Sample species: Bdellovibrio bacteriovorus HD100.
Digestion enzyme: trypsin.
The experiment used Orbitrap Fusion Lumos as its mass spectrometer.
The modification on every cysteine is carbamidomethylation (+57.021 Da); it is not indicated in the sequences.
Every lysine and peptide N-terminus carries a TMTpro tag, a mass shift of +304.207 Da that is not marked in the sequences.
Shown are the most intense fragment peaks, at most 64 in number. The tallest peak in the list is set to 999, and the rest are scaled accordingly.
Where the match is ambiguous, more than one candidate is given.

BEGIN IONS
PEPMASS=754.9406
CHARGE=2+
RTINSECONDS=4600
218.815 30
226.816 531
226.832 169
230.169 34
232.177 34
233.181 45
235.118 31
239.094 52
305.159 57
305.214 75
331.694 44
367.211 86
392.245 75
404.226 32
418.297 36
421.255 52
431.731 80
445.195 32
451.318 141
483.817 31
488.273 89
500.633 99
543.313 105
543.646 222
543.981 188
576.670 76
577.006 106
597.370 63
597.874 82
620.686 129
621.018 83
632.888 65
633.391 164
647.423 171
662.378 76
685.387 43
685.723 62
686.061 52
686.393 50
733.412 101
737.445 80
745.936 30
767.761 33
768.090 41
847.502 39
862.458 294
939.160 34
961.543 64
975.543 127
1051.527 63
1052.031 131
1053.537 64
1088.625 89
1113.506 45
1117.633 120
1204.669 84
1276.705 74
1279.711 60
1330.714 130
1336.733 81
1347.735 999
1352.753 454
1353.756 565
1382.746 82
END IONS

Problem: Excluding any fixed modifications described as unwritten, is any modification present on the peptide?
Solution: None.

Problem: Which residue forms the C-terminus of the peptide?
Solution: Arginine, i.e. R.

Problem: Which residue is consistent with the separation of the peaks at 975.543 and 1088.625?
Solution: The spacing comes out at 113.082. That corresponds to leucine or isoleucine (L/I), residue mass 113.084.

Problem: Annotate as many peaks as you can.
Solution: 305.159 [y2-NH3], 305.214 [cleaved tag], 392.245 [b1], 404.226 [y3-NH3], 421.255 [y3], 647.423 [y5], 662.378 [b4], 733.412 [b5], 745.936 [prec-H2O++], 847.502 [y7], 862.458 [b6], 961.543 [y8], 975.543 [b7], 1088.625 [b8], 1117.633 [y10]

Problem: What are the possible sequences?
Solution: SGVNAEILVFR (0.99)

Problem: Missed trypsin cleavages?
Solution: No.

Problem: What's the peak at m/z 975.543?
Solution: That's b7 at m/z 975.543, in other words the first 7 residues (SGVNAEI), charge 1+.